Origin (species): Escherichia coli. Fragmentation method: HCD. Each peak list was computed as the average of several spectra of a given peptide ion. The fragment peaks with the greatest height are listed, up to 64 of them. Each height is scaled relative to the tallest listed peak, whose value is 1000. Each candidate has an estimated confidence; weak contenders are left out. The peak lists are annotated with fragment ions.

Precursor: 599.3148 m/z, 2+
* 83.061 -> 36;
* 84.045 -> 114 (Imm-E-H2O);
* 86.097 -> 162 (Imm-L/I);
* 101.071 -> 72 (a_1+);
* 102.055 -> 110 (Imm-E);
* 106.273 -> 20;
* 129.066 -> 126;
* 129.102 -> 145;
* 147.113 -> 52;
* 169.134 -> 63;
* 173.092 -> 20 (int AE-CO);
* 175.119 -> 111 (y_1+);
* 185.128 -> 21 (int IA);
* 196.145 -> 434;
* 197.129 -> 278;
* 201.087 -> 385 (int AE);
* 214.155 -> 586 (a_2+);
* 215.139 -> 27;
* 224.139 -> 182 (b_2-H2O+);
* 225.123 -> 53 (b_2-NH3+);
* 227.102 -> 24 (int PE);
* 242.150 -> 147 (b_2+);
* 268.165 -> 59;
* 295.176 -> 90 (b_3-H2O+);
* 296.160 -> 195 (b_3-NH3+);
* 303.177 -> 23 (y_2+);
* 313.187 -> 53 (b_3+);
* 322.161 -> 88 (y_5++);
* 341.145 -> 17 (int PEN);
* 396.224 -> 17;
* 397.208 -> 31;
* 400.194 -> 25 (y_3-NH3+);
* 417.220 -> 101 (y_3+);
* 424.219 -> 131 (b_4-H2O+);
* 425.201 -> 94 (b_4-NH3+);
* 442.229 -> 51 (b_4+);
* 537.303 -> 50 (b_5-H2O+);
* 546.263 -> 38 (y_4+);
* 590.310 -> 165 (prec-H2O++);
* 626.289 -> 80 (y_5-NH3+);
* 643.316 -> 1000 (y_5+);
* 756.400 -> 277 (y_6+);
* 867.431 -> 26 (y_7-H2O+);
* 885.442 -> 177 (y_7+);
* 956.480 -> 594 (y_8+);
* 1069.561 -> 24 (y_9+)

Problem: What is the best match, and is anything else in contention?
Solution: QIAELPENQR, near certain